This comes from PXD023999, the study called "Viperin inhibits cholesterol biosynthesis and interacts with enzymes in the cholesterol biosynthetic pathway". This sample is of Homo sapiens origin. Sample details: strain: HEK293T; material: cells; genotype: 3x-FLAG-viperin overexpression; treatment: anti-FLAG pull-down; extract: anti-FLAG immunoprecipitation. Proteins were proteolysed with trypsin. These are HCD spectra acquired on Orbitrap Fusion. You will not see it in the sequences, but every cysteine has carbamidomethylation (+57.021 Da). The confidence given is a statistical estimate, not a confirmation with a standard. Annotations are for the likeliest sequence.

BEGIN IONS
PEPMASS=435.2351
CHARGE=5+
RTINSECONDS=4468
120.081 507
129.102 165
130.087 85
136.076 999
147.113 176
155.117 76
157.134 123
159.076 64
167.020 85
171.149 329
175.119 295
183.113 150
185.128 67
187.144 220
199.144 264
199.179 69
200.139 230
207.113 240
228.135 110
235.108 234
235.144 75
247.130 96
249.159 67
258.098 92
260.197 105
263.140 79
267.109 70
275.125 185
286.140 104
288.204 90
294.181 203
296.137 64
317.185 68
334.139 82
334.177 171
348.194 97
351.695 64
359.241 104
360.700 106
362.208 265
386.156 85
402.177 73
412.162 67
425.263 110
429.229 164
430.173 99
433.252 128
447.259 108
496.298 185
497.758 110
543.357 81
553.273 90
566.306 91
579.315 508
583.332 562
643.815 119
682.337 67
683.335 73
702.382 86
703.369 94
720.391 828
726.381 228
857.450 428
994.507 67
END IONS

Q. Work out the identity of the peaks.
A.
| m/z | ion |
|---|---|
| 175.119 | y1 +R |
| 288.204 | y2 +L |
| 425.263 | y3 +H |
| 496.298 | y4 +A |
| 583.332 | y5 +S |
| 720.391 | y6 +H |
| 360.700 | y6 2+ |
| 857.450 | y7 +H |
| 429.229 | y7 2+ |
| 994.507 | y8 +H |
| 497.758 | y8 2+ |
| 643.815 | y10 2+ +YE |
| 199.144 | b2 +VV |
| 362.208 | b3 +Y |
| 566.306 | y5-NH3 |
| 702.382 | y6-H2O |
| 703.369 | y6-NH3 |
| 351.695 | y6-H2O 2+ |
| 553.273 | y9-H2O 2+ |
| 171.149 | a2 |
| 157.134 | int. AL-CO |
| 159.076 | int. SA |
| 185.128 | int. AL |
| 200.139 | int. LN-CO |
| 207.113 | int. YA-CO |
| 228.135 | int. LN |
| 235.108 | int. YA |
| 235.144 | int. VY-CO |
| 247.130 | int. HH-CO |
| 263.140 | int. VY |
| 267.109 | int. EH |
| 275.125 | int. HH |
| 296.137 | int. HSA |
| 334.177 | int. VYA |
| 348.194 | int. YAL |
| 412.162 | int. YEH-H2O |
| 430.173 | int. YEH |
| 447.259 | int. VYAL |
| 136.076 | imm Y |

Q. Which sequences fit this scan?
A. VVYALLNLYEHHHSAHLR (firm, 99%)

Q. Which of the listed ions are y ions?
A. y1, y2, y3, y4, y5, y6, y7, y8 and y10.

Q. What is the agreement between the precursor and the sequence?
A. Against the calculated m/z of 435.2350, the error is +0.1 ppm.